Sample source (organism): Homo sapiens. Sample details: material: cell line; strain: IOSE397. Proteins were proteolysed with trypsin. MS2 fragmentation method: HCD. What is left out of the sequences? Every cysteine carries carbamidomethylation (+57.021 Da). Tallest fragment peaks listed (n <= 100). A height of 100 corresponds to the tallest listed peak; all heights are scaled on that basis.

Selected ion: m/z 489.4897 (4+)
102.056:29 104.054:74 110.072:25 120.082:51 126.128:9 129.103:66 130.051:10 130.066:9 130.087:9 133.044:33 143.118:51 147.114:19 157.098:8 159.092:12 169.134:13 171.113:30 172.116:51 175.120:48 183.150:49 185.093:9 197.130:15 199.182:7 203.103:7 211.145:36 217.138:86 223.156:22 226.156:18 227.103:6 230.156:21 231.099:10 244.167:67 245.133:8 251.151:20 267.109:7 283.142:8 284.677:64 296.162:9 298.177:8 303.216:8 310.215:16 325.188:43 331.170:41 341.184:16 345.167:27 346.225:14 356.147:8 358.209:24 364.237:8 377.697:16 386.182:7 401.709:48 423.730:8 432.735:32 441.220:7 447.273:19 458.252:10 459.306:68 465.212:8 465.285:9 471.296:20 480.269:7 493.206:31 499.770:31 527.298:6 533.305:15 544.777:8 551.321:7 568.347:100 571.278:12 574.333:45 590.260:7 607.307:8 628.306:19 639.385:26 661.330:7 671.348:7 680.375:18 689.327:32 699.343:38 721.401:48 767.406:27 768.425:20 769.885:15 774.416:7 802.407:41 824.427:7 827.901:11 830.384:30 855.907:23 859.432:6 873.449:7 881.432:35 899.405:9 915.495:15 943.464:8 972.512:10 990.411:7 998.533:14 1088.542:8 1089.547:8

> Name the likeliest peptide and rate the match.
#1 MLGN(+0.98)GRLEAMCFDGVKR: very high

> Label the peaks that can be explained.
175.12: y1
303.22: y2
459.31: y4
230.16: y4^2
574.33: y5
721.40: y6
881.43: y7
441.22: y7^2
769.89: y13^2
855.91: y15^2
245.13: b2
943.46: b9
217.14: a2
386.18: int GN(+0.98)GR
102.06: imm. E
104.05: imm. M
120.08: imm. F
133.04: imm. C(cam)

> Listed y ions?
y1, y2, y4, y5, y6, y7, y13 and y15.